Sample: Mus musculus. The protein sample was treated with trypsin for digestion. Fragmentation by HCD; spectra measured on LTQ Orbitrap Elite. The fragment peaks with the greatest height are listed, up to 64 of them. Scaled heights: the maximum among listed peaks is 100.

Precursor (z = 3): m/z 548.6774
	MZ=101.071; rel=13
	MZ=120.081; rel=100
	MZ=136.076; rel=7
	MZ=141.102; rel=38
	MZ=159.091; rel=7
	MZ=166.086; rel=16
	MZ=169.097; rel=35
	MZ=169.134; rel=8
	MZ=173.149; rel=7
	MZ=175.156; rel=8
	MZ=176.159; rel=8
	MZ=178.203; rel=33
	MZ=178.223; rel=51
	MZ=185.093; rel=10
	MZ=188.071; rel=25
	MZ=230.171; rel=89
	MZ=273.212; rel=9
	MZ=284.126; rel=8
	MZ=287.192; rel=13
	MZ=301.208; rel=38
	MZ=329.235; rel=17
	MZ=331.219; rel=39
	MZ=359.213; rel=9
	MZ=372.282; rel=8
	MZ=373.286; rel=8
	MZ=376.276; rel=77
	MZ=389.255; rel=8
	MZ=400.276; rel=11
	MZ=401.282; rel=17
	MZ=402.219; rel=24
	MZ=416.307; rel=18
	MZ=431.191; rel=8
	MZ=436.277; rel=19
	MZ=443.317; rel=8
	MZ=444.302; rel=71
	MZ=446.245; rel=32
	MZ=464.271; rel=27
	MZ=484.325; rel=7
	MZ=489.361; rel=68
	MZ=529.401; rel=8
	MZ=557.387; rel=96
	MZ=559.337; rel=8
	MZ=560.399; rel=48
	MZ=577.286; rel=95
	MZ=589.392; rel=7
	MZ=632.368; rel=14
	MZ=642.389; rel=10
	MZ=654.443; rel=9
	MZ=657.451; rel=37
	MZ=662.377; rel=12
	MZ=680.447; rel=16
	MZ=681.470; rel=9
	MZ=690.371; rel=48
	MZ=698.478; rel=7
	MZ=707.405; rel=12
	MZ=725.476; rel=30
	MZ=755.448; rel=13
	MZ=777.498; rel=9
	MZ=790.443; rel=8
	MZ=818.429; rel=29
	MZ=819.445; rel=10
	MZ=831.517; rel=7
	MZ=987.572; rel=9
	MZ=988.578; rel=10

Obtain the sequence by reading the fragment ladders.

Precursor record: m/z 548.6774 | charge 3+ | neutral mass 1643.010 Da.

y ions: C-terminus first, starting mass water plus a proton (19.018):
y1 376.276: +357.258 = K(+229.16)
y2 489.361: +113.085 = L/I
y3 560.399: +71.038 = A
y4 657.451: +97.052 = P
Between the last y ion and the whole peptide (MH+): 986.57 = an unresolved gap

The b ladder begins at 1.007 (a proton) and is read from the N-terminus:
b1 331.219: +330.212 = T with the terminal +229.16
b2 444.302: +113.083 = L/I
b3 557.387: +113.085 = L/I
b4 654.443: +97.056 = P
b5 725.476: +71.033 = A
b7 987.572: +262.096 = tentatively D + F, or M + M, order unknown

Result: (tmt)-TLLPA[262.096]PALK(tmt), incomplete where a mass is shown. Each L may be isoleucine.

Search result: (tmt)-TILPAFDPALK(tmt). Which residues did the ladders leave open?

Gap 262.096 -> FD (262.095)
Whole peptide: calculated 1643.006 Da, measured 1643.010.

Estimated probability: 0.99
Annotated peaks:
120.081	imm. F
230.171	whole tag
284.126	int(DPA)
331.219	b1
376.276	y1
416.307	a2
431.191	int(PAFD)
444.302	b2
489.361	y2
557.387	b3
560.399	y3
654.443	b4
657.451	y4
725.476	b5
755.448	y5-NH3
987.572	b7
988.578	b7+i